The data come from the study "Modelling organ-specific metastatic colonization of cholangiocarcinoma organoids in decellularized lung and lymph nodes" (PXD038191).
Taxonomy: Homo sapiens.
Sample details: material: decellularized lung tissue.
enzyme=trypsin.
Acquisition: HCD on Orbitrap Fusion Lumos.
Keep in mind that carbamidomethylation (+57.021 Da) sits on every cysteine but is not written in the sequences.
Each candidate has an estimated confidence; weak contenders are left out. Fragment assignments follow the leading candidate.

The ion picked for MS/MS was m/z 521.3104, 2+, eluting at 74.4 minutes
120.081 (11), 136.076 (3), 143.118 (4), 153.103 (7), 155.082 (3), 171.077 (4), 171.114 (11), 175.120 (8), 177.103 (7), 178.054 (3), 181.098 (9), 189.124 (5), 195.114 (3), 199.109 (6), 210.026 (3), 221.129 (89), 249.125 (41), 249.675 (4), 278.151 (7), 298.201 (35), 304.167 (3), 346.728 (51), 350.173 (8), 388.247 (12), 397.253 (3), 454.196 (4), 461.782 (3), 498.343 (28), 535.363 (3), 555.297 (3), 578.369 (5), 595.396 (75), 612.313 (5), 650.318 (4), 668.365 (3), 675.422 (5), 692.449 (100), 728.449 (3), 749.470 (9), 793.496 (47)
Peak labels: {"175.120": "y1+", "498.343": "y4+", "249.675": "y4++", "595.396": "y5+", "298.201": "y5++", "692.449": "y6+", "346.728": "y6++", "793.496": "y7+", "397.253": "y7++", "249.125": "b2+", "350.173": "b3+", "578.369": "y5-NH3+", "675.422": "y6-NH3+", "388.247": "y7-H2O++", "461.782": "y8-H2O++", "221.129": "a2+", "171.114": "int TP-CO", "181.098": "int TP-H2O", "195.114": "int PP", "199.109": "int TP", "120.081": "imm. F"}
Best match: TFTPPPLLR
Assignment confidence: 0.99
Calculated monoisotopic mass: 1040.6019 Da
Precursor mass error: +4.2 ppm
Matched intensity: 87%
Cleavages seen: 5 of 8
Species: Homo sapiens
Termini: one end was not made by the enzyme